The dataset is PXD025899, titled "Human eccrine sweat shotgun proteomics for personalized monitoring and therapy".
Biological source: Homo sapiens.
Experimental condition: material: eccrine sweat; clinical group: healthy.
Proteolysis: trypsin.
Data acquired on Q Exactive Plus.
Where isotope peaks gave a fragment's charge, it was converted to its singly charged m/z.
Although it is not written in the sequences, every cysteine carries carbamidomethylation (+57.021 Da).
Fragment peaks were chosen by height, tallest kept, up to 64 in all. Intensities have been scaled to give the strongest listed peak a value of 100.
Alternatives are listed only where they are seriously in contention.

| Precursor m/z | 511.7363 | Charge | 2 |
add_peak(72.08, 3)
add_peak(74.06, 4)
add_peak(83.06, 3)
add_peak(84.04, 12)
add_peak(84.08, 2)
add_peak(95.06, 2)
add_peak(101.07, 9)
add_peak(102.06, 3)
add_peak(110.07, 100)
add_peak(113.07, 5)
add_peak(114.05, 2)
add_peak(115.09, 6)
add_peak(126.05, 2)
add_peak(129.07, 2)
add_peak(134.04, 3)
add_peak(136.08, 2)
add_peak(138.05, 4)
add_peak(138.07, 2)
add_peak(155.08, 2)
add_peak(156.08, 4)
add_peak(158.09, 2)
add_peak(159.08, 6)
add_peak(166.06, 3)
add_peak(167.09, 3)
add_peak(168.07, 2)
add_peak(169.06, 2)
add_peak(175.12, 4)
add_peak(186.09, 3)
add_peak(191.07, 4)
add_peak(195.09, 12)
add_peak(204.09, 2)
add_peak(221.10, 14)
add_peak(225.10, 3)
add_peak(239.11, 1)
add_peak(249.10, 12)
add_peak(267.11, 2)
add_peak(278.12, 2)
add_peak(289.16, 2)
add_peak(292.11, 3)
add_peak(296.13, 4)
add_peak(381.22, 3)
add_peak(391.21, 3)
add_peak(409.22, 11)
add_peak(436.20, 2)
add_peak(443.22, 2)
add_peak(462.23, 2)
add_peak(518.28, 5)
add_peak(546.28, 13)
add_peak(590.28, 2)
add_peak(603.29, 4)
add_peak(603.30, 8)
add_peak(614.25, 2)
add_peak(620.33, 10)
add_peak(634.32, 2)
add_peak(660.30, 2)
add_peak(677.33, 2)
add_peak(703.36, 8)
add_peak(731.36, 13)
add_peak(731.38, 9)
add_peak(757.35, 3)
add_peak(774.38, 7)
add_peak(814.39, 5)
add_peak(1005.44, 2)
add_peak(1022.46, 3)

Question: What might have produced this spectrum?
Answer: HGTIHGQTGD
P(correct): 99%

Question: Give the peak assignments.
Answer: 74.06 (imm(T)) | 84.04 (imm(Q-NH3)) | 101.07 (imm(Q)) | 110.07 (imm(H)) | 134.04 (y(1)) | 158.09 (int. GQ-CO) | 159.08 (int. GT) | 167.09 (a(2)) | 186.09 (int. GQ) | 191.07 (y(2)) | 195.09 (b(2)) | 278.12 (b(3)-H2O) | 292.11 (y(3)) | 296.13 (b(3)) | 381.22 (a(4)) | 391.21 (b(4)-H2O) | 409.22 (b(4)) | 518.28 (a(5)) | 546.28 (b(5)) | 603.30 (b(6)) | 614.25 (y(6)) | 703.36 (a(7)) | 731.36 (b(7)) | 814.39 (b(8)-H2O) | 1022.46 (precursor)